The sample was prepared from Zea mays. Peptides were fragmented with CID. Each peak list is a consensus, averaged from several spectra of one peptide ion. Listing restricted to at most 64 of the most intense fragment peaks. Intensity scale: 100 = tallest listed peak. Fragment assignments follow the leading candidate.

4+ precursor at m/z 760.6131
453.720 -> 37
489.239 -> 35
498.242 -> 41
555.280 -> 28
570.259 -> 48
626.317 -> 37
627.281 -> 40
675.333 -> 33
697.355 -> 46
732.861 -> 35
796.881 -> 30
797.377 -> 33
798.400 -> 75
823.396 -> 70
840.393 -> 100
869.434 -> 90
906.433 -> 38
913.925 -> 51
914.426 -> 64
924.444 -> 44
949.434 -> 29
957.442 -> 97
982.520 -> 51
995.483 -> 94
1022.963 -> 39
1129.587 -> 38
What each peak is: 840.393 is y16²⁺; 957.442 is y18²⁺; 995.483 is b10; 869.434 is y9; 798.400 is y8; 823.396 is b8; 914.426 is y17²⁺ iso1; 913.925 is y17²⁺; 982.520 is y10; 570.259 is b5; 697.355 is y7; 924.444 is b9; 498.242 is b10²⁺; 627.281 is b6; 1022.963 is y19²⁺; 1129.587 is y11; 906.433 is b9-H2O; 453.720 is b9-H2O²⁺; 626.317 is y6; 489.239 is b10-H2O²⁺; 797.377 is y15²⁺ iso1; 675.333 is y13²⁺; 796.881 is y15²⁺; 555.280 is y5
Ranking:
  FEGHVGPVTAMSFSENGYFLATAAHDGVK	99%
Mods: none | Elemental formula: C137H199N35O42S | Intensity explained: 95% | Bonds covered: 17 of 28 | Order not fixed by the main ion series: F1-V5, P7-V8, E15-N16, G17-Y18, H25-K29